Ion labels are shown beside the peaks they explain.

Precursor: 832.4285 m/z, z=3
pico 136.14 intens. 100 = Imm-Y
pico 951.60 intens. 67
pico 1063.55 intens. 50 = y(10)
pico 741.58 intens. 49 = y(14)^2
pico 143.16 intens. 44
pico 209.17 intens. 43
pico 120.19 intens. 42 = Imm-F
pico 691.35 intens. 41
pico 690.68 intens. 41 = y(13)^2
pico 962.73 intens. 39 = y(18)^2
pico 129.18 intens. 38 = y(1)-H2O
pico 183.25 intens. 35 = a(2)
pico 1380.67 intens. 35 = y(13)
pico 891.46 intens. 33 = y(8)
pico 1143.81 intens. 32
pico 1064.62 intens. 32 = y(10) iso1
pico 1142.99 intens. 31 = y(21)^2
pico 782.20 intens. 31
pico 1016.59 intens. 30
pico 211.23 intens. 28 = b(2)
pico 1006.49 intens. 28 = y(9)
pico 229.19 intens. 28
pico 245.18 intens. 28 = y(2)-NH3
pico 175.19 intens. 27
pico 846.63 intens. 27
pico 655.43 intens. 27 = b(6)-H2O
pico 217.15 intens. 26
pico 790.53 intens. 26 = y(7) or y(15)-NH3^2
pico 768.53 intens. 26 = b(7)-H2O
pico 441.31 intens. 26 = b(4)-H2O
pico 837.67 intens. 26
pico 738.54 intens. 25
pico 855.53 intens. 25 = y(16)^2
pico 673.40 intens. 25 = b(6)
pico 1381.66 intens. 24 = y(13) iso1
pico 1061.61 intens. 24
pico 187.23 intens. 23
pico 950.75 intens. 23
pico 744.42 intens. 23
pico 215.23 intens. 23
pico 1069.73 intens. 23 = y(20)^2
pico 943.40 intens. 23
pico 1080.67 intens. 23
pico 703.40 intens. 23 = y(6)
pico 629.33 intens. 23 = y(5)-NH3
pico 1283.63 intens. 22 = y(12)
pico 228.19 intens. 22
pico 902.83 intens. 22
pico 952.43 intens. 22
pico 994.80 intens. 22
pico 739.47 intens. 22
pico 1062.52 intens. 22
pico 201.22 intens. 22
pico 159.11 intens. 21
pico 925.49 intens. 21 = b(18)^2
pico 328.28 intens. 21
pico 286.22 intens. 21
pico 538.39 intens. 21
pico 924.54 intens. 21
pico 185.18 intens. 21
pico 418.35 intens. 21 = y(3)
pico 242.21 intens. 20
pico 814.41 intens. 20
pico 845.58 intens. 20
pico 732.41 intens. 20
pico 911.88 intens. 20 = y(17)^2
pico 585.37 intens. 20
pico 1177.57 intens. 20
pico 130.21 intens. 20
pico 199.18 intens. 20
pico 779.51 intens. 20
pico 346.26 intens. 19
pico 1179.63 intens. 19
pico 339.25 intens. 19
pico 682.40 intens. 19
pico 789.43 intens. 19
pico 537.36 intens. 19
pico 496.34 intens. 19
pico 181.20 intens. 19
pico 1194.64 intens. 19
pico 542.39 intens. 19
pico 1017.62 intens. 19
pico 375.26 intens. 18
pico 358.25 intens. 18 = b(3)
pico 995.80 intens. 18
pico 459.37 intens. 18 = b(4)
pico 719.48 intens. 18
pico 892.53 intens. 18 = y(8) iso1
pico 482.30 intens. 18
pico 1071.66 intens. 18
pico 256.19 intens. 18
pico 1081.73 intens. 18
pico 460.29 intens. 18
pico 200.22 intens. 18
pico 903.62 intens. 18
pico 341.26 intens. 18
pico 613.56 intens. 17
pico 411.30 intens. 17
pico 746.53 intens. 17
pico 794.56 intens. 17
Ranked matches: {"LPFTLTIIDTPGYGDTSGLDRDK": "99%"}
PTMs: none | Chemical formula: C111H175N27O38 | Theoretical neutral mass: 2494.2591 Da | Matched intensity: 39% | From protein: Septin-type G domain-containing protein (A0A913WNY5) | Order not shown by the fragments: L1-P2, I8-D9, G12-Y13, T16-S17, L19-D20, R21-K23

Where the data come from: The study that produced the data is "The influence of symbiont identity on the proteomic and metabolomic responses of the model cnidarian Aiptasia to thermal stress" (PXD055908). The sample analysed here came from Exaiptasia diaphana. Conditions of this sample: material: host tissue fraction (symbionts removed). Enzymatic digestion was performed using trypsin. Fragmentation by HCD; spectra measured on Orbitrap Fusion Lumos. Low-resolution MS/MS; allow 0.5 m/z on fragment masses.